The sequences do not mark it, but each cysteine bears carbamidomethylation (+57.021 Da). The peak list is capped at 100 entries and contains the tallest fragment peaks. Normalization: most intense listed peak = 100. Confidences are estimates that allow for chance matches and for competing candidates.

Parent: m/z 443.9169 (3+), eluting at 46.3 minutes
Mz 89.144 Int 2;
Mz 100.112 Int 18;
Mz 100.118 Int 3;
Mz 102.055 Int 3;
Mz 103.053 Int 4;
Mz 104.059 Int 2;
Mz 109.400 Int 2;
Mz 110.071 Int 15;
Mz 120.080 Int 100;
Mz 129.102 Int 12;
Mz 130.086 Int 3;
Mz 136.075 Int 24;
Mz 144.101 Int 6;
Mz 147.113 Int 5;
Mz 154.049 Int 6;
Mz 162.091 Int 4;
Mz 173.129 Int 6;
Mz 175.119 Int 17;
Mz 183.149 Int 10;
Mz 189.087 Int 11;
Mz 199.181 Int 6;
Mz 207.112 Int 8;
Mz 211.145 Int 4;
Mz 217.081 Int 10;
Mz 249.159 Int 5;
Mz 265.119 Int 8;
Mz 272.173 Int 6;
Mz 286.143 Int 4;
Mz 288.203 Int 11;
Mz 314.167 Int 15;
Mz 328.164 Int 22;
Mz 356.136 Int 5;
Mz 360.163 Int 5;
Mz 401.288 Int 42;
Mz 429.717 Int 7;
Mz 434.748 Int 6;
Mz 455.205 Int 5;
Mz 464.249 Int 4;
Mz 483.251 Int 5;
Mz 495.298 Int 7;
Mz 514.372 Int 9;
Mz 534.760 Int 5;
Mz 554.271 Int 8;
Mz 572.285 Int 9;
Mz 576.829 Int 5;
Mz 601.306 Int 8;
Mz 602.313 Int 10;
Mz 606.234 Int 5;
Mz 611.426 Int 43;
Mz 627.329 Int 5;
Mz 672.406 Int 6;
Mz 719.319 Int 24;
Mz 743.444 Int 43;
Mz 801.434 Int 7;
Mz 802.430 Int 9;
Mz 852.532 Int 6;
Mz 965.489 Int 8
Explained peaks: imm. H = 110.071, imm. Y = 136.075, y1 = 175.119, a2 = 249.159, y2 = 288.203, b6 2+ = 360.163, y3 = 401.288, y4 = 514.372, b5-H2O = 554.271, b5 = 572.285, y5 = 611.426, b6 = 719.319, y8-CH4SO = 852.532
Best candidate: LYHTGM[Oxidation]PLLIR
Conf.: confident, 99%
Competing matches: none found
PTMs: oxidation on M6
Calculated monoisotopic mass: 1328.7275 Da
Error: +1.0 ppm
Cleavages seen: 6 of 10
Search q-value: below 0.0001
Taxon: Toxoplasma gondii
Observed mass: 1328.729 Da

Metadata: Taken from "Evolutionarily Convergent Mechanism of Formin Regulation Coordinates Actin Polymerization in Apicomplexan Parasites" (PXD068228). Derived from Toxoplasma gondii ME49. Sample details: strain: ME49; extract: in-gel tryptic digest. Proteins were cut into peptides with trypsin. What were the spectra measured on? Orbitrap Eclipse.